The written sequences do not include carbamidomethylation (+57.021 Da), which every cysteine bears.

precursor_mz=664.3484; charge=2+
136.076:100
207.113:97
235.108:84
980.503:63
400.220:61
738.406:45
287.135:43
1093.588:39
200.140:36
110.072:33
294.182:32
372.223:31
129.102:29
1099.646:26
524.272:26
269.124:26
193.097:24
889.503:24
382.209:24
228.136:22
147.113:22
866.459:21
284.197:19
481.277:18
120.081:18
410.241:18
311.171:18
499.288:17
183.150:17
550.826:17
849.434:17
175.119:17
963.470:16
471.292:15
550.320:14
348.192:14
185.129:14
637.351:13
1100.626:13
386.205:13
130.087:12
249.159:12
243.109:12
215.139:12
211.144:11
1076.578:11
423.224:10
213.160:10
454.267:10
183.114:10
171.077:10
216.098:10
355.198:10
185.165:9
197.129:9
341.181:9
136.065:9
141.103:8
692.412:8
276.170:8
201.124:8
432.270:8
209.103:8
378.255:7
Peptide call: AYLNQTITEFK
Probability correct: 0.99
Alternative assignments: nothing close
Mods: none
Calculated mass: 1326.6820 Da
Error: +0.2 ppm
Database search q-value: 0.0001
Precursor neutral mass: 1326.682 Da
Residues the ladder does not order: A1-Y2
Explained peaks:
120.08	imm. F
129.10	y1-H2O
130.09	y1-NH3
136.08	imm. Y
147.11	y1
197.13	TI-H2O internal
200.14	LN-CO internal
207.11	a2
215.14	TI internal
228.14	LN internal
235.11	b2
243.11	NQ internal
276.17	y2-H2O
294.18	y2
348.19	b3
423.22	y3
524.27	y4
637.35	y5
738.41	y6
849.43	y7-NH3
866.46	y7
963.47	y8-NH3
980.50	y8
1093.59	y9

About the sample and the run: Origin (species): Danio rerio. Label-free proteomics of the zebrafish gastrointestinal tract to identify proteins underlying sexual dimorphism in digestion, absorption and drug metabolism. Peptides were generated by digestion with trypsin. The fragmentation method was HCD, and the measurements were made on Q Exactive HF.